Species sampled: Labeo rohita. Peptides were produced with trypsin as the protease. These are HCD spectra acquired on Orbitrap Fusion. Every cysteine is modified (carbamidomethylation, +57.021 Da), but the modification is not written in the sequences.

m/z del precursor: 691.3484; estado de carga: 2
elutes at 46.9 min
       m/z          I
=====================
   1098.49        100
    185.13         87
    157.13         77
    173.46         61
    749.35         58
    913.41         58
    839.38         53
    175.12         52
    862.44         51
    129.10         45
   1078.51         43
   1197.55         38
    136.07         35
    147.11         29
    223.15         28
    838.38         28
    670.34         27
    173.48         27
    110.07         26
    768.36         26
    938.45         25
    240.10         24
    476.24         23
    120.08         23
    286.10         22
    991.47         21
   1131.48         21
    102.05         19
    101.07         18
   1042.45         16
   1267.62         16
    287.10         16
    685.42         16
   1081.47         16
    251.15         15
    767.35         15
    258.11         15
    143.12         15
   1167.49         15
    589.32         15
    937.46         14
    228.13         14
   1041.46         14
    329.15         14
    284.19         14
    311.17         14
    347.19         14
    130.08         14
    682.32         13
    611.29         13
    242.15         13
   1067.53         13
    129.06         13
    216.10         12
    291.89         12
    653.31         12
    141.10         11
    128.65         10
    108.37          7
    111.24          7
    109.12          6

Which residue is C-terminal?
R, arginine.

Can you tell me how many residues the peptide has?
It contains 13 residues.

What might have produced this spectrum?
ALVGQSNTYMAAR (99%)

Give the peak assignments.
175.12 y1, 611.29 y5, 913.41 y8, 1041.46 y9, 1098.49 y10, 1197.55 y11, 185.13 b2, 284.19 b3, 670.34 b7, 157.13 a2, 101.07 imm. Q, 136.07 imm. Y

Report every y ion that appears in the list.
y1, y5, y8, y9, y10 and y11.

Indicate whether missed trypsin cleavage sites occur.
No site was missed.